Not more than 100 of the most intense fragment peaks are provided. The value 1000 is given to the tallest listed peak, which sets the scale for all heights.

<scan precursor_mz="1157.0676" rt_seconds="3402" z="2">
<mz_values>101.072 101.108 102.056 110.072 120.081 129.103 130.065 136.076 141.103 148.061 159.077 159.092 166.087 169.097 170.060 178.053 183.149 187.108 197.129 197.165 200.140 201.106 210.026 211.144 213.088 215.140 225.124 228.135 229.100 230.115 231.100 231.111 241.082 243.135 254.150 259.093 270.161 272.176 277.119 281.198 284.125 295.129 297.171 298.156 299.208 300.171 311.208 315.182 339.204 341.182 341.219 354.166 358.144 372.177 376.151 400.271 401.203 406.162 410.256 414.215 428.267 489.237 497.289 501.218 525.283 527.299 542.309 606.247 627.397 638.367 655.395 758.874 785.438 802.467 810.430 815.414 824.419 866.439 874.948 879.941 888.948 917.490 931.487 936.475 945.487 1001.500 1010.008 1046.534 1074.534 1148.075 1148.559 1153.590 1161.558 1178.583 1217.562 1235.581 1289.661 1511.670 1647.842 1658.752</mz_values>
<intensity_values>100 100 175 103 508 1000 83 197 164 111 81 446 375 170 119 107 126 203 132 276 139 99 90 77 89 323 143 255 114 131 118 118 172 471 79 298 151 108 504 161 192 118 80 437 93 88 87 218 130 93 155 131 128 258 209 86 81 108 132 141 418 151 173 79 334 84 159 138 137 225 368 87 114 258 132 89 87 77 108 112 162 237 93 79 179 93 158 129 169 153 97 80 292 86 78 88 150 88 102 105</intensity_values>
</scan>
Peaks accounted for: 101.108 is a1+ | 102.056 is imm. E | 120.081 is imm. F | 159.077 is internal GT | 159.092 is imm. W | 166.087 is y1+ | 197.129 is internal TI-H2O | 200.140 is internal LN-CO | 215.140 is internal TI | 225.124 is internal IE-H2O | 228.135 is internal LN | 231.100 is internal EE-CO | 241.082 is internal EE-H2O | 243.135 is internal IE | 259.093 is internal EE | 272.176 is internal WL-CO | 277.119 is y2-H2O+ | 295.129 is y2+ | 297.171 is b2-H2O+ | 298.156 is b2-NH3+ | 300.171 is internal WL | 315.182 is b2+ | 341.219 is internal LNL | 354.166 is internal ELE-H2O | 372.177 is internal ELE | 400.271 is a3+ | 401.203 is internal GTIE | 406.162 is y3-H2O+ | 410.256 is b3-H2O+ | 414.215 is internal WLN | 428.267 is b3+ | 501.218 is internal ELEE | 525.283 is b4-NH3+ | 527.299 is internal WLNL | 542.309 is b4+ | 627.397 is a5+ | 638.367 is b5-NH3+ | 655.395 is b5+ | 758.874 is b13-H2O++ | 785.438 is b6-NH3+ | 802.467 is b6+ | 815.414 is b14-H2O++ | 824.419 is b14++ | 879.941 is b15-H2O++ | 888.948 is b15++ | 917.490 is b7+ | 936.475 is b16-H2O++ | 945.487 is b16++ | 1001.500 is b17-NH3++ | 1010.008 is b17++ | 1046.534 is b8+ | 1074.534 is b18++ | 1148.075 is precursor-H2O++ | 1148.559 is precursor-NH3++ | 1161.558 is b9+ | 1289.661 is b10+ | 1511.670 is y13+ | 1647.842 is b14+ | 1658.752 is y14+
Likeliest peptide: KWLNLFDEDKSGTIELEEF (99%)
Calculated mass: 2312.1212 Da | Intensity explained: 65% | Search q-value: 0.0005 | Observed mass: 2312.121 Da | Peptide ends: one end was not made by the enzyme | Residues whose order the peaks leave open: K1-W2, S11-I14

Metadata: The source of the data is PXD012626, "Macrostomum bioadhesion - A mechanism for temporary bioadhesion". The specimen is from Macrostomum lignano. The sample: strain: DV1; material: tail tissue; extract: deglycosylated. The proteins underwent Lys-N digestion. Instrument: Q Exactive; fragmentation: HCD.